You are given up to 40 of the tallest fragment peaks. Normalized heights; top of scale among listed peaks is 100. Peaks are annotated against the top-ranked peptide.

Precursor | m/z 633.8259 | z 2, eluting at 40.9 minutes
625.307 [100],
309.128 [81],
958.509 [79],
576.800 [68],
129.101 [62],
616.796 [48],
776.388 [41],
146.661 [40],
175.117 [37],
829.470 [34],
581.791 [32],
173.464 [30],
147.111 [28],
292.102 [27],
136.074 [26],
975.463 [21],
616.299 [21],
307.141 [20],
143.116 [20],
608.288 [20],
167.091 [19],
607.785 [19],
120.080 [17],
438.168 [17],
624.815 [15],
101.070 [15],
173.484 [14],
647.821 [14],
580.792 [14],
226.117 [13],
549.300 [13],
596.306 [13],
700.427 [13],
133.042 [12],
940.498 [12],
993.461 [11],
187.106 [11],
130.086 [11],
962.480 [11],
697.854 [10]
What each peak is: 175.117 = y(1) | 700.427 = y(6) | 829.470 = y(7) | 958.509 = y(8) | 576.800 = y(9) 2+ | 309.128 = b(2) | 438.168 = b(3) | 993.461 = b(8) | 940.498 = y(8)-H2O | 292.102 = b(2)-NH3 | 624.815 = precursor-H2O 2+ | 625.307 = precursor-NH3 2+
Match: NH[Carbamidomethyl]EEELLAVR 0.75
Neutral mass: 1265.637 Da

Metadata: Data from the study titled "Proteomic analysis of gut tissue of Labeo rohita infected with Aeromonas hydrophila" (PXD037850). Sample origin: Labeo rohita. Sample conditions: material: intestine tissue; treatment: vehicle (PBS injection); time: 48 hours post infection. Proteins were cut into peptides with trypsin. The instrument in this experiment was Orbitrap Fusion; ions were fragmented by HCD.